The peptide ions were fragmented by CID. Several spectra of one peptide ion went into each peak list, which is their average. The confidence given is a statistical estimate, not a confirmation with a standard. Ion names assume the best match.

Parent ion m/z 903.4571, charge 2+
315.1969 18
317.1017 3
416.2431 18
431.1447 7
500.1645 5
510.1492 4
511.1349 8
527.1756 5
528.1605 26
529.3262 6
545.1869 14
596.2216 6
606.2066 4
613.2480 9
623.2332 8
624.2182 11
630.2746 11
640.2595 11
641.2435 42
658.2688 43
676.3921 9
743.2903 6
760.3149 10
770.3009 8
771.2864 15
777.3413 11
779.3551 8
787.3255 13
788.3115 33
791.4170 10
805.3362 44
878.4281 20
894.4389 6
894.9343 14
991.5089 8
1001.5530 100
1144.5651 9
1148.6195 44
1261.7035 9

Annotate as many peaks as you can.
mz,ion
315.1969,y3+ +PAK
416.2431,y4+ +T
529.3262,y5+ +I
676.3921,y6+ +F
791.4170,y7+ +D
1001.5530,y9+ +PL
1148.6195,y10+ +F
1261.7035,y11+ +L
317.1017,b4+
431.1447,b5+ +N
545.1869,b6+ +N
658.2688,b7+ +L
805.3362,b8+ +F
527.1756,b6-H2O+
528.1605,b6-NH3+
640.2595,b7-H2O+
641.2435,b7-NH3+
787.3255,b8-H2O+
788.3115,b8-NH3+
630.2746,a7+
777.3413,a8+
894.4389,prec-H2O++
894.9343,prec-NH3++

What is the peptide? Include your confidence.
1. SGGDNNLFPLDFITPAK (0.99)